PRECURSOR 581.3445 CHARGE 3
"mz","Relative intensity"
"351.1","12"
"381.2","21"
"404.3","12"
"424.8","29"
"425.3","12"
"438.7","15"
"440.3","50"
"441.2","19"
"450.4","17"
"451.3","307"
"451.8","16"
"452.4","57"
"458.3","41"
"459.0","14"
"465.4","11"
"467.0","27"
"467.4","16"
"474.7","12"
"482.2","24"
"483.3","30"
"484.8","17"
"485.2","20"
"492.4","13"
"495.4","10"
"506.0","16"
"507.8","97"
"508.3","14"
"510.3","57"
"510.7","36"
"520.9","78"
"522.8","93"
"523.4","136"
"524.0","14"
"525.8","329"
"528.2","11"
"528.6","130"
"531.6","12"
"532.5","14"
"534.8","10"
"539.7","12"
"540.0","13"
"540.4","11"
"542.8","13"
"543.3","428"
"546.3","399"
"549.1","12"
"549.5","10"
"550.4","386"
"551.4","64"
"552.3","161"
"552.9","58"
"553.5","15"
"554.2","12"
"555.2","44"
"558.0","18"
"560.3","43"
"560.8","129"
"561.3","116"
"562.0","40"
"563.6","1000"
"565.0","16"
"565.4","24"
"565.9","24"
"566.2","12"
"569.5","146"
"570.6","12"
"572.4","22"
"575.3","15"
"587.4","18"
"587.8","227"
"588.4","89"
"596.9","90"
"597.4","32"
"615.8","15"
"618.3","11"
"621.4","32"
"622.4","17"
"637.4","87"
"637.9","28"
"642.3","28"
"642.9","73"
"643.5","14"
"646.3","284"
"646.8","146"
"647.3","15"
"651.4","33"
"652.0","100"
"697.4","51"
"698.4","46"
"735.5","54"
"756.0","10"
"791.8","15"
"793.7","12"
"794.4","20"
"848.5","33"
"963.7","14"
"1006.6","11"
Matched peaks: y1 451.3 | y2 550.4 | y3 621.4 | b4 735.5 | b5 848.5 | b5(2+) 424.8 | b7(2+) 510.7 | b8(2+) 561.3 | b9(2+) 596.9 | b10(2+) 646.3 | b8-H2O(2+) 552.3 | b9-H2O(2+) 587.8 | b10-H2O(2+) 637.4 | y2 iso1 551.4 | y3 iso1 622.4
Match: (tmtpro)-VTTEIDGTAVK(tmtpro)
Confidence: strong
Molecular formula: C64[13C]14H134N14[15N]4O25 | Calculated monoisotopic mass: 1741.0119 Da | Precursor error: -0.1 ppm | Explained intensity: 29% | Neutral mass: 1741.012 Da | Residues the ladder does not order: V1-E4, D6-G7

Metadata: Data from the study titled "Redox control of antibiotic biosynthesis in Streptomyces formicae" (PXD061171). Species sampled: Streptomyces formicae. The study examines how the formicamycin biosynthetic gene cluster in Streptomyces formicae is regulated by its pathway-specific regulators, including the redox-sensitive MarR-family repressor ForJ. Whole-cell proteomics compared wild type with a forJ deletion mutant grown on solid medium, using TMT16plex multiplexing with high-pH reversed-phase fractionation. Sample conditions: material: whole-cell biomass; medium: SFM agar; time: 5 days growth. Protein cleavage by trypsin. The peptide ions were fragmented by CID; the mass spectrometer was Orbitrap Eclipse. Fragments were measured at unit resolution, so match them within 0.5 m/z.